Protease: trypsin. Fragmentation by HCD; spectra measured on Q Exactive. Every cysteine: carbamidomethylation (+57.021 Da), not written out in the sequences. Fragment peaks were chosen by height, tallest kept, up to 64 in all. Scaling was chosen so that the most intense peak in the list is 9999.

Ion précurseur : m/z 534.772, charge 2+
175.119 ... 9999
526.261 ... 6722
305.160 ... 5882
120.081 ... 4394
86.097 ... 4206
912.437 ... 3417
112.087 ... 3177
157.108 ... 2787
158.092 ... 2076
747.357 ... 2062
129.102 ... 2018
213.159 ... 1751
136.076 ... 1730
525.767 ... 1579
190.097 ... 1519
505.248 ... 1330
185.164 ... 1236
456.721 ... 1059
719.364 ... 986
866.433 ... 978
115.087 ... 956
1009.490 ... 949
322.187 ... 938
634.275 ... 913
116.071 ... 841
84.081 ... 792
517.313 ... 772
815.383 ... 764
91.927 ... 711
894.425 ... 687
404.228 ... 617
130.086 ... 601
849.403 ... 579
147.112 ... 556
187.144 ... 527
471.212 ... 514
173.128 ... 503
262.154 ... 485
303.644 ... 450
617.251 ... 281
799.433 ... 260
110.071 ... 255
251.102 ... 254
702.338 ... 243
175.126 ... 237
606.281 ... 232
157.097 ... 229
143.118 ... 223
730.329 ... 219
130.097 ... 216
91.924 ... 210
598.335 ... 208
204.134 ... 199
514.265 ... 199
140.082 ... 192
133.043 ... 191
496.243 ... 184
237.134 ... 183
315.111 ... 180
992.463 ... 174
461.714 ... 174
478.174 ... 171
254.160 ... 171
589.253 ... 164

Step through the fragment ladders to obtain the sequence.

The precursor ion (m/z 534.772, charge 2+) has a neutral mass of 1067.529 Da.

y series, C-terminal end first, starting from the mass of water plus a proton (19.018):
y1 175.119: +156.101 = R
y2 322.187: +147.068 = F
y4 598.335: +276.148 = a gap that may be L/I + Y (this step gives no order)
y6 815.383: +217.048 = a gap that may be C(+57.02) + G (this step gives no order)
y7 912.437: +97.054 = P
Spacing between the final y ion and MH+: 156.10 = R

Reading the b ions from the N-terminus, with a proton (1.007) as the start:
b2 254.160: +253.153 = a gap that may be P + R (this step gives no order)
b4 471.212: +217.052 = a gap that may be C(+57.02) + G (this step gives no order)
b5 634.275: +163.063 = Y
b6 747.357: +113.082 = L/I
b7 894.425: +147.068 = F
How far from the last b ion to MH+ minus water? 156.10 = R

These singly charged ions give only part of the sequence: RP<gap 217.052>YLFR. L is written for L/I.

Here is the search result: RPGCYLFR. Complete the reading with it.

GC[+57.0215] weighs 217.052, for the gap of 217.052.
The peptide's calculated mass is 1067.533 Da.

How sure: high
Fragment matches: 86.097 = immonium L/I | 112.087 = immonium R-NH3 | 120.081 = immonium F | 133.043 = immonium C(cam) | 136.076 = immonium Y | 157.108 = y1-H2O | 158.092 = y1-NH3 | 175.119 = y1 | 237.134 = b2-NH3 | 254.160 = b2 | 305.160 = y2-NH3 | 315.111 = internal-PGC | 322.187 = y2 | 456.721 = y7²⁺ | 471.212 = b4 | 478.174 = internal-PGCY | 525.767 = parent-H2O²⁺ | 526.261 = parent-NH3²⁺ | 598.335 = y4 | 606.281 = a5 | 617.251 = b5-NH3 | 634.275 = b5 | 719.364 = a6 | 730.329 = b6-NH3 | 747.357 = b6 | 815.383 = y6 | 866.433 = a7 | 894.425 = b7 | 912.437 = y7